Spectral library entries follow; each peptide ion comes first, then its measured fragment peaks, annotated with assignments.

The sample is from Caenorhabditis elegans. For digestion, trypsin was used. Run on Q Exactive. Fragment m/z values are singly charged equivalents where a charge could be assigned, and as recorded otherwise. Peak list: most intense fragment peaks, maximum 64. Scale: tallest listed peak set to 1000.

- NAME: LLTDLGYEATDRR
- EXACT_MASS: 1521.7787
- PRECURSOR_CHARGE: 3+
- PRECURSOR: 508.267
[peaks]
141.102 = 135 | 147.113 = 44 | 152.056 = 29 | 157.133 = 361 | 159.092 = 31 | 169.097 = 82 | 173.128 = 14 | 175.119 = 93 "y1" | 185.128 = 243 | 199.180 = 322 "a2" |
201.123 = 47 | 209.137 = 14 | 211.144 = 15 | 227.176 = 92 "b2" | 234.145 = 35 | 248.160 = 74 | 252.947 = 14 | 256.165 = 144 | 276.154 = 16 | 327.201 = 35 |
331.219 = 181 "y2" | 442.228 = 22 | 462.255 = 14 | 463.214 = 68 | 473.255 = 121 | 499.786 = 25 | 576.298 = 129 | 618.901 = 16 | 634.344 = 19 | 653.818 = 64 |
689.381 = 98 | 697.349 = 30 | 724.352 = 16 | 742.341 = 16 | 760.421 = 107 | 788.413 = 32 | 831.458 = 418 | 848.452 = 171 | 950.437 = 18 "y8-NH3" | 967.456 = 112 "y8" |
1080.545 = 469 "y9" | 1156.032 = 16 | 1195.573 = 114 "y10" | 1296.616 = 1000 "y11" | 1409.700 = 230 "y12"
//
Confidence: near certain

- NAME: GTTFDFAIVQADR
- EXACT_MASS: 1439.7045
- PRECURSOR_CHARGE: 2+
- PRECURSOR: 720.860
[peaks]
141.065 = 34 "b2-H2O" | 142.061 = 40 | 147.113 = 17 | 152.056 = 119 | 159.076 = 92 "b2" | 159.091 = 35 | 175.119 = 338 "y1" | 185.091 = 29 | 187.071 = 78 "internal AD" | 196.108 = 55 |
197.092 = 22 | 203.118 = 16 | 215.139 = 26 | 221.128 = 237 "internal TF-CO" | 224.103 = 169 | 231.111 = 23 "internal TF-H2O" | 235.108 = 40 "internal FD-CO" | 242.113 = 388 "b3-H2O" | 249.122 = 49 "internal TF" | 263.103 = 85 "internal FD" |
283.143 = 51 | 290.145 = 35 "y2" | 300.135 = 58 | 334.139 = 154 "internal DFA" | 343.176 = 39 "y3-H2O" | 344.160 = 41 "y3-NH3" | 346.139 = 74 "internal TFD-H2O" | 357.147 = 19 | 361.184 = 187 "y3" | 364.148 = 156 "internal TFD" |
389.182 = 32 "b4-H2O" | 444.249 = 31 | 458.207 = 15 | 460.584 = 15 | 472.214 = 38 "y4-NH3" | 481.205 = 24 "internal FDFA" | 486.197 = 69 | 489.241 = 304 "y4" | 493.205 = 21 | 504.210 = 78 "b5-H2O" |
522.216 = 15 "b5" | 564.245 = 22 | 582.256 = 15 | 588.309 = 717 "y5" | 632.820 = 15 "y11-H2O++" | 650.289 = 17 | 701.394 = 657 "y6" | 704.303 = 18 | 706.312 = 17 | 733.333 = 33 |
734.306 = 17 | 772.430 = 890 "y7" | 797.326 = 69 | 811.347 = 16 | 880.400 = 87 | 881.391 = 19 | 908.104 = 20 | 919.500 = 810 "y8" | 944.396 = 102 | 1034.528 = 1000 "y9" |
1043.453 = 38 | 1107.447 = 25 | 1181.596 = 438 "y10" | 1282.644 = 60 "y11"
//
Confidence: near certain